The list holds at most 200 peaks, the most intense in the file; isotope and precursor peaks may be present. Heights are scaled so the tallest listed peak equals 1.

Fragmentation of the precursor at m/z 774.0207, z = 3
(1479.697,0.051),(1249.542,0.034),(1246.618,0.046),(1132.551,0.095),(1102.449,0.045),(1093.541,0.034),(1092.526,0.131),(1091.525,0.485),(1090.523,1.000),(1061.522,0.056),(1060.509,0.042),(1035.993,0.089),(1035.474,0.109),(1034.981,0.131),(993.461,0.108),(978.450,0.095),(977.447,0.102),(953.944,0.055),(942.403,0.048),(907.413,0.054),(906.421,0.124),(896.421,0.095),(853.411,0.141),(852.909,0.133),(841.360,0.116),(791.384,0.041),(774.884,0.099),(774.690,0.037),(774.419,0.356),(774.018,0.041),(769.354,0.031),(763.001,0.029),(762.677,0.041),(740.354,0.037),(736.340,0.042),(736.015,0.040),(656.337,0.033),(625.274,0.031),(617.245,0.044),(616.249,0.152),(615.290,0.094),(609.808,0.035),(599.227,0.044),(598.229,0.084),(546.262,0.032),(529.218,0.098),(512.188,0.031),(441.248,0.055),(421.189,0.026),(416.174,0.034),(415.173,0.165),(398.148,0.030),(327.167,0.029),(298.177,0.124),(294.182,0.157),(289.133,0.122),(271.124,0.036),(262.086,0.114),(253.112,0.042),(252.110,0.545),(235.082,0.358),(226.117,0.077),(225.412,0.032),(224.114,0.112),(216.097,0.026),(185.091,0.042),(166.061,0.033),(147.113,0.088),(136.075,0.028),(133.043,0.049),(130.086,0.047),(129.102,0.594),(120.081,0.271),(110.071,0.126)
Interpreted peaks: 147.113 (y1) | 294.182 (y2) | 441.248 (y3) | 656.337 (y5) | 906.421 (y7) | 993.461 (y8) | 1090.523 (y9) | 609.808 (y10^2) | 1479.697 (y12) | 740.354 (y12^2) | 852.909 (y14^2) | 896.421 (y15^2) | 1034.981 (y17^2) | 252.110 (b2) | 415.173 (b3) | 529.218 (b4) | 616.249 (b5) | 841.360 (b7) | 421.189 (b7^2) | 942.403 (b8) | 1102.449 (b9) | 129.102 (y1-H2O) | 130.086 (y1-NH3) | 235.082 (b2-NH3) | 398.148 (b3-NH3) | 512.188 (b4-NH3) | 598.229 (b5-H2O) | 224.114 (a2) | 774.018 (precursor^3) | 185.091 (SP internal) | 216.097 (SQ internal) | 262.086 (TC(cam) internal) | 289.133 (C(cam)K internal) | 327.167 (PQT internal) | 615.290 (PQTC(cam)K internal) | 110.071 (imm(H)) | 120.081 (imm(F)) | 133.043 (imm(C(cam))) | 136.075 (imm(Y)) | 253.112 (b2+i) | 416.174 (b3+i) | 599.227 (b5-H2O+i) | 853.411 (y14^2+i) | 1035.474 (y17^2+i) | 1091.525 (y9+i) | 1092.526 (y9+2i)
Top candidate: NHYNSPQTC(cam)KPSSYSQFFK (99%)
Modified residues: carbamidomethylation on C9 | Chemical formula: C103H146N28O32S | Matched intensity: 78% | Bond coverage: 14 of 18 | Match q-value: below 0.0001 | From protein: Osmotin-like protein (Q41350) | Taxon: Solanum lycopersicum | Observed mass: 2319.040 Da

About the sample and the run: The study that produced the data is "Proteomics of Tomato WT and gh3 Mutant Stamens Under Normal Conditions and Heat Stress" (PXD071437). The sample analysed here came from Solanum lycopersicum. The sample: strain: Micro-Tom; material: stamens from 10 mm floral buds. Peptides were produced with trypsin as the protease. Instrument for these spectra: Q Exactive.